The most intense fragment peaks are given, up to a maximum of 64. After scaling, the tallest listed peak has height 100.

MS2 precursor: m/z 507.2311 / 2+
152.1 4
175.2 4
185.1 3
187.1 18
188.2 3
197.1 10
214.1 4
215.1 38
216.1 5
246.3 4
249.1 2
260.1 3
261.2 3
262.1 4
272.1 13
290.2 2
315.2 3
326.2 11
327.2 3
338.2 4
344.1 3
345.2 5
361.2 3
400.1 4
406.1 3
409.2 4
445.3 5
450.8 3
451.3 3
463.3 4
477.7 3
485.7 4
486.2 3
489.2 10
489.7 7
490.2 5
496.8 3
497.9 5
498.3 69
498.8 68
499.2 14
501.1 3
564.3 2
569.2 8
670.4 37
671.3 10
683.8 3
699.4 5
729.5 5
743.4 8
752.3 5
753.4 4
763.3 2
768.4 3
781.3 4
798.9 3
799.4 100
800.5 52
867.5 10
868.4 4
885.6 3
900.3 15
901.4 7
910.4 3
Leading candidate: LTETC(+57.02)FDK
How sure: 99%
PTMs: carbamidomethylation on C5
Elemental formula: C43H68N10O16S
Intensity explained: 62%
Bonds covered: 7 of 7
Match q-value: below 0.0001
Protein's organism: Prymnesium parvum
Measured neutral mass: 1012.448 Da
Order not fixed by the main ion series: none
Annotated peaks:
187.1 a2
197.1 b2-H2O
215.1 b2
262.1 y2
326.2 b3-H2O
344.1 b3
409.2 y3
445.3 b4
498.3 precursor-H2O++
569.2 y4
670.4 y5
671.3 y5 M+1
752.3 b6
781.3 y6-H2O
799.4 y6
800.5 y6 M+1
867.5 b7
868.4 b7 M+1
900.3 y7
901.4 y7 M+1

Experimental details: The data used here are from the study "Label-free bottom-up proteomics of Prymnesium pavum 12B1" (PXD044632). Species sampled: Prymnesium parvum. Lyophilized cells lysed in urea/SDS buffer, sonicated, reduced (DTT), alkylated (IAA), trypsin digested; nanoLC C18 (150 mm) 183-min gradient, Orbitrap Fusion positive mode, data-dependent HCD with ion-trap MS2. Sample conditions: strain: 12B1; material: lyophilized cell pellet; extract: tryptic peptides (urea/SDS lysate). The peptides result from digestion with trypsin. Fragment spectra were generated by CID and measured on Orbitrap Fusion. Low-resolution MS/MS; allow 0.5 m/z on fragment masses.